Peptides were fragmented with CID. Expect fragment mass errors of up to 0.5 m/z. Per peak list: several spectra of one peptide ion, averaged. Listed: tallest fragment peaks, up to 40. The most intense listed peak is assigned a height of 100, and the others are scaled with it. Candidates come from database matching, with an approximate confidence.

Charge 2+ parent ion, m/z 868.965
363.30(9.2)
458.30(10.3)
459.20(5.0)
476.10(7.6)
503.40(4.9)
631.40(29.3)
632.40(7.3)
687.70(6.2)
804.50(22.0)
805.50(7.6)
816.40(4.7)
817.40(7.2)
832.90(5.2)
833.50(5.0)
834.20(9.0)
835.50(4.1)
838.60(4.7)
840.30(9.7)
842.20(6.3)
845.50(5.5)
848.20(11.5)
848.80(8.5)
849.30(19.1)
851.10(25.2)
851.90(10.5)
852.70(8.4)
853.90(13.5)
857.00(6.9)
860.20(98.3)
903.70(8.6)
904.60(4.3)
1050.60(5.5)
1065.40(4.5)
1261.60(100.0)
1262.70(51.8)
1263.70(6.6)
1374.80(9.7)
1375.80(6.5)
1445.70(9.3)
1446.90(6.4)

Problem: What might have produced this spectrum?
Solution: QYALPNFVSTLVQEK
Match probability: 99%

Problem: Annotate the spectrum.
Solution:
363.30	b3
458.30	b4-H2O
476.10	b4
503.40	y4
631.40	y11^2
804.50	y7
805.50	y7 M+1
816.40	b7-H2O
817.40	b7-NH3
834.20	b7
860.20	parent-H2O^2
903.70	y8
904.60	y8 M+1
1050.60	y9
1261.60	y11
1262.70	y11 M+1
1374.80	y12
1375.80	y12 M+1
1445.70	y13

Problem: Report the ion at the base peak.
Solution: The annotation at m/z 1261.60 is y11, which stands for the last 11 residues (PNFVSTLVQEK), charge 1+.

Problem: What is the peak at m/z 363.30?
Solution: You are looking at b3 at m/z 363.30, which corresponds to the first 3 residues (QYA), charge 1+.

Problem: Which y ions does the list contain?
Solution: y4, y7, y8, y9, y11, y12 and y13.